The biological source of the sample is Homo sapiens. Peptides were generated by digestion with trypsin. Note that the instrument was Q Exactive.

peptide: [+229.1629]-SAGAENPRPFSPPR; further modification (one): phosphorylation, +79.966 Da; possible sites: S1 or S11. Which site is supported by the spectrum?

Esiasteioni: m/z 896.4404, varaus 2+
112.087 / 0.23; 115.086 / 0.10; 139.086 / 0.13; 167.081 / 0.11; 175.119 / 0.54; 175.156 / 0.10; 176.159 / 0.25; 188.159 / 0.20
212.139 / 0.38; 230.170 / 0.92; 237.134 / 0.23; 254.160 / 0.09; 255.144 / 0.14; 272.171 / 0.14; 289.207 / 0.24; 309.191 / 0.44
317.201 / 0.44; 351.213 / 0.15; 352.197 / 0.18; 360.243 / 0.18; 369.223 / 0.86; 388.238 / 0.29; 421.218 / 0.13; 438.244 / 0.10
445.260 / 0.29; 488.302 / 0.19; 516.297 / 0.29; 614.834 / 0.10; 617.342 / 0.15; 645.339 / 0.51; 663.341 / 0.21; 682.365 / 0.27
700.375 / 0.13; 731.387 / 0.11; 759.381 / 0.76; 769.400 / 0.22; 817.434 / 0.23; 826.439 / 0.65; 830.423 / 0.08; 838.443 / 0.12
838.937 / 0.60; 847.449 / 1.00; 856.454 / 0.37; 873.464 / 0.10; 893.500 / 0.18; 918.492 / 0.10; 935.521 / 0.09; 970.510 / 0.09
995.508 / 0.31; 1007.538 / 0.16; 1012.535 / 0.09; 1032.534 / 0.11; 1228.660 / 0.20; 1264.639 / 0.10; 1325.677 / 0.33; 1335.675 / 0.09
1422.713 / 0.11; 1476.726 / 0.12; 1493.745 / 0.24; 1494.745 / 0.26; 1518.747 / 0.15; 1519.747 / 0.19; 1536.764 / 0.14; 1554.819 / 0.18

Site assignment: S11 ([+229.1629]-SAGAENPRPFS[+79.9663]PPR). Evidence: b1 at 317.201, b5 at 645.339 and b6 at 759.381. Fits S11. Does not fit S1.

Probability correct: 99%
Annotation: 175.119 y1 +R, 272.171 y2 +P, 369.223 y3 +P, 317.201 b1 +[+229.1629]-S, 388.238 b2 +A, 445.260 b3 +G, 516.297 b4 +A, 645.339 b5 +E, 759.381 b6 +N, 1012.535 b8 +PR, 254.160 y2-H2O, 255.144 y2-NH3, 351.213 y3-H2O, 352.197 y3-NH3, 438.244 y4-H3PO4, 682.365 y6-H3PO4, 935.521 y8-H3PO4, 995.508 b8-NH3, 1325.677 b11-H3PO4, 663.341 b11-H3PO4++, 289.207 a1, 360.243 a2, 488.302 a4, 617.342 a5, 731.387 a6, 847.449 parent-H3PO4++, 112.087 Imm-R-NH3, 230.170 cleaved tag